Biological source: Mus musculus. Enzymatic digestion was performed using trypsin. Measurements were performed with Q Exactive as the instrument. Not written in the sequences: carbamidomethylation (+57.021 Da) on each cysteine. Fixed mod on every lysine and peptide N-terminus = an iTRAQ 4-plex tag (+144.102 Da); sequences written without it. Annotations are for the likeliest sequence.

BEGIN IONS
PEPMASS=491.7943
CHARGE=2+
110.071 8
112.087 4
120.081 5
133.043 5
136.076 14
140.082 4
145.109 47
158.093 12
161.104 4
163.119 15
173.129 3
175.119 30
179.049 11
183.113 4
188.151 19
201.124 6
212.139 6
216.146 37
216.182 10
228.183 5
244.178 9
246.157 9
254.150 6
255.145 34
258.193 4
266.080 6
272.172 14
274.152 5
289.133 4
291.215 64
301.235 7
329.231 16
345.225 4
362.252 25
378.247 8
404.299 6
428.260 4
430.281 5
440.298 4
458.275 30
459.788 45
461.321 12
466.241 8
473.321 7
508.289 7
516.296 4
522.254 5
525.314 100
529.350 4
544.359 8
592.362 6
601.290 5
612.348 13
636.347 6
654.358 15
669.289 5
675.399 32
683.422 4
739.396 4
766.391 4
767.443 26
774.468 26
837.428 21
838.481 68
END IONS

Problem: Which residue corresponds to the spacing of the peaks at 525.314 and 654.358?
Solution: Taking the difference yields 129.044, in agreement with glutamate (E), residue mass 129.043.

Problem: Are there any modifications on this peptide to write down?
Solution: The answer is no.

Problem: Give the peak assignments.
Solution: 175.119 (y1); 272.172 (y2); 428.260 (y4); 525.314 (y5); 654.358 (y6); 767.443 (y7); 216.146 (b1); 329.231 (b2); 458.275 (b3); 612.348 (b5); 158.093 (y1-NH3); 255.145 (y2-NH3); 508.289 (y5-NH3); 636.347 (y6-H2O); 188.151 (a1); 301.235 (a2); 430.281 (a3); 254.150 (PGV internal); 112.087 (immonium R-NH3); 145.109 (intact tag)

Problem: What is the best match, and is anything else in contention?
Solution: AIEPGVPR
Chance of being right: 0.99

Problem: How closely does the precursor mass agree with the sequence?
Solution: Theory gives m/z 491.7937; the error is then +1.2 ppm.

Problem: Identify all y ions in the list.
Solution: y1, y2, y4, y5, y6 and y7.

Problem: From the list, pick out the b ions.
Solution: b1, b2, b3 and b5.